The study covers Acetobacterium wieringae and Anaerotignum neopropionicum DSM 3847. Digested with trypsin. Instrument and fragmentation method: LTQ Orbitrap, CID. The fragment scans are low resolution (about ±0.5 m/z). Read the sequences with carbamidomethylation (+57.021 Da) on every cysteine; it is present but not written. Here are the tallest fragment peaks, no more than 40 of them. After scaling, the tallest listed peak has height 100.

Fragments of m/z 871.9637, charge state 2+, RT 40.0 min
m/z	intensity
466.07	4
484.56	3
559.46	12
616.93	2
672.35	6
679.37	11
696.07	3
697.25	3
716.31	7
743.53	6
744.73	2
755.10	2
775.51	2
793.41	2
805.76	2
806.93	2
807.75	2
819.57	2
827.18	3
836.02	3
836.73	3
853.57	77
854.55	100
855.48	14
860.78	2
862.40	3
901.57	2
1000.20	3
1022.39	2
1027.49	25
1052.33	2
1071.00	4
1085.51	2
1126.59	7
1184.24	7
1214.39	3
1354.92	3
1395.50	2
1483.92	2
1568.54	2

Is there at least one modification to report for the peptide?
No, there is none to report.

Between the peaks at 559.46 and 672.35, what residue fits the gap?
The residue mass of leucine or isoleucine (L/I) is 113.08, which matches the gap of 112.89.

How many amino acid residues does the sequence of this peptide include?
The peptide is 16 residues long.

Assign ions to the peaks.
y5+ at 559.46, y6+ +L at 672.35, y7+ +A at 743.53, y10+ +GVQ at 1027.49, y11+ +V at 1126.59, y14+ +DEI at 1483.92, b6+ at 716.31, b8-H2O+ or y8-NH3+ at 854.55, y7+ isotope at 744.73

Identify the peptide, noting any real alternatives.
- VCDEIVGVQALGLVDR (0.99)

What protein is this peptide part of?
Molybdopterin-dependent oxidoreductase (FXB42_01835, A0A5D0WW32, Acetobacterium wieringae), residues 627 to 642; number of other genes with the same peptide: 1.

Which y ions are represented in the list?
y5, y6, y7, y10, y11 and y14.